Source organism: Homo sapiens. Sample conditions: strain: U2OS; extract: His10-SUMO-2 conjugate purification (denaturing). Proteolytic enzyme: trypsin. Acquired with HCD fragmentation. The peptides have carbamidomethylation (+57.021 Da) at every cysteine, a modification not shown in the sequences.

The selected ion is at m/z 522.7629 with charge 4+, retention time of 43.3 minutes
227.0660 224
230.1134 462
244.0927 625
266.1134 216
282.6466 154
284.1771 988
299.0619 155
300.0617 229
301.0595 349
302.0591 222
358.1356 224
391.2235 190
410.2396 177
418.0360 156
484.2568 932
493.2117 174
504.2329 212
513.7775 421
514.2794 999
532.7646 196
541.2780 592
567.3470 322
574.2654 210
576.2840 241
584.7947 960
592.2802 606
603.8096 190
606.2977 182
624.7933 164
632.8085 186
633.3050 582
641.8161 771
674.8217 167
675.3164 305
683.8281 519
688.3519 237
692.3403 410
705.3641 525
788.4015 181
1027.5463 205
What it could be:
* VPM(ox)TFITNSNGEVDHRVR	highly likely, 90%
Elemental formula: C88H142N28O29S | Monoisotopic mass: 2087.0218 Da | Mass error: +0.3 ppm | Intensity explained: 59% | Backbone bonds with an ion: 8 of 17 | Taxon: Homo sapiens | Measured neutral mass: 2087.022 Da
Peak assignments:
284.1771	y4++
391.2235	y6++
484.2568	y8++
493.2117	internal PM(ox)TF
532.7646	y9-NH3++
541.2780	y9++
567.3470	y4+
574.2654	b5-H2O+
576.2840	y10-NH3++
584.7947	y10++
592.2802	b5+
606.2977	internal PM(ox)TFI
632.8085	y11-H2O++
633.3050	y11-NH3++
641.8161	y11++
683.8281	y12-NH3++
692.3403	y12++
705.3641	b6+
788.4015	b7-H2O+